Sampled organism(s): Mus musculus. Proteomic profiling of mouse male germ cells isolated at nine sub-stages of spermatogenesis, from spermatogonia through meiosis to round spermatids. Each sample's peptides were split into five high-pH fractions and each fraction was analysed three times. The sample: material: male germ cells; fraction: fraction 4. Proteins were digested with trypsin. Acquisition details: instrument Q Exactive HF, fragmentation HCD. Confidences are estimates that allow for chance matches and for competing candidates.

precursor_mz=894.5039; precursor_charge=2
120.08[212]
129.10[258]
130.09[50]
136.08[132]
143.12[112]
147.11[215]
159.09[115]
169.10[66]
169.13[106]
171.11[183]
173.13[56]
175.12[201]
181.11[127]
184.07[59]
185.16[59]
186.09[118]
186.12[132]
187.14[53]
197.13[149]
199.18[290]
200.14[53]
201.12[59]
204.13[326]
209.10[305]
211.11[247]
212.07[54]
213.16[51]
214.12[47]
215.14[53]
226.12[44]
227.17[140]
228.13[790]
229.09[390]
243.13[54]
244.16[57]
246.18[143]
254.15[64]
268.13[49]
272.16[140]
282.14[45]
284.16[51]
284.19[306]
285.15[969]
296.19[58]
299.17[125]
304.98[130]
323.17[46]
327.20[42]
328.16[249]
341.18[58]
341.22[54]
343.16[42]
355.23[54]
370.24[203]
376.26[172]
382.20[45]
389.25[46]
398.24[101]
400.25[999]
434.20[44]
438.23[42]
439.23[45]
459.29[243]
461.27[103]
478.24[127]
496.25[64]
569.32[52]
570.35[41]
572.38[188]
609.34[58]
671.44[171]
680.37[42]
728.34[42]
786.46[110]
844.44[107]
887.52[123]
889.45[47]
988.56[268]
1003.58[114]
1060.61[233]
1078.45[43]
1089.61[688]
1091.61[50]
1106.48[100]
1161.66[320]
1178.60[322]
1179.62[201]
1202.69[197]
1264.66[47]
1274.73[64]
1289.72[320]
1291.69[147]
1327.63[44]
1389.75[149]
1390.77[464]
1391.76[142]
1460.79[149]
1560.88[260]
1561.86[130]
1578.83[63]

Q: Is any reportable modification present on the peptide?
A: No, none to report.

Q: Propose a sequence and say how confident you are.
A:
  VQGLTSITTTDVINVVK | 0.99

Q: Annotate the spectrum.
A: b_3+ (285.15), b_2+ (228.13), y_10+ (1089.61), y_13+ (1390.77), y_12+ (1289.72), y_9+ (988.56), y_15+ (1560.88), y_1-H2O+ (129.10), b_2-NH3+ (211.11), y_4+ (459.29), y_1+ (147.11), a_4+ (370.24), y_11+ (1202.69), y_5+ (572.38), y_6+ (671.44), y_2+ (246.18), int GLT (272.16), int QGL (299.17), y_8+ (887.52), y_7+ (786.46), b_4+ (398.24), int GLT-H2O (254.15), a_2+ (200.14), y_1-NH3+ (130.09), b_3-NH3+ (268.13), int VIN (327.20)

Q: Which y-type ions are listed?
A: y1, y2, y4, y5, y6, y7, y8, y9, y10, y11, y12, y13 and y15.